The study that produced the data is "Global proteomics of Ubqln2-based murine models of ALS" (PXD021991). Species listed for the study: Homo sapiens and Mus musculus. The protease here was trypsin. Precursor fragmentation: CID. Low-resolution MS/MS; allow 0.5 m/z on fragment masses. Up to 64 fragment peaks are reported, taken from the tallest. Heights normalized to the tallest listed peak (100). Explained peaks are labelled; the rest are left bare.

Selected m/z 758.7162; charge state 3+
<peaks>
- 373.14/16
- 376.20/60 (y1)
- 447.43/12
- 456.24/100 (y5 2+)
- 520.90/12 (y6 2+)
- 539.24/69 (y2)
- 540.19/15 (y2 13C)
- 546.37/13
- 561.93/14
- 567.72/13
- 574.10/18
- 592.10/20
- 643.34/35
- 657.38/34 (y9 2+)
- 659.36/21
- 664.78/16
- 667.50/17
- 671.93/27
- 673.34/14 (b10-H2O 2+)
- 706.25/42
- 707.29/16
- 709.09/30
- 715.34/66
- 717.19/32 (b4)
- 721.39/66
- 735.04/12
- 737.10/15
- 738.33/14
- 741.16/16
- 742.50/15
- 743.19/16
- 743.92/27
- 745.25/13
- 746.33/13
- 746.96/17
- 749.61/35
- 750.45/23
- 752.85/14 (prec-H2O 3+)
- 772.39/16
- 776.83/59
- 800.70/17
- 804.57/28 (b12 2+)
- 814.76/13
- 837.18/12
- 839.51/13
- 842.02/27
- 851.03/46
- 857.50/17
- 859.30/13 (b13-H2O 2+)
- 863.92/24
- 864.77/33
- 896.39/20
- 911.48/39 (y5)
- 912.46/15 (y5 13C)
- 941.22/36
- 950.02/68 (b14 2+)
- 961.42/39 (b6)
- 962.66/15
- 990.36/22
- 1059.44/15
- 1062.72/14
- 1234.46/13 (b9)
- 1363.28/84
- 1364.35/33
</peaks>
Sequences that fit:
#1 (tmt)-TC(cam)LLN(deam)ETGDEPFQYK(tmt) (0.95)
Chemical formula: C95[13C]8H158N20[15N]2O33S; Calculated mass: 2273.1291 Da; Precursor mass error: -1.0 ppm; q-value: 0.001; Observed mass: 2273.127 Da; Order not shown by the fragments: T1-L4, N5-E6, T7-D9, P11-F12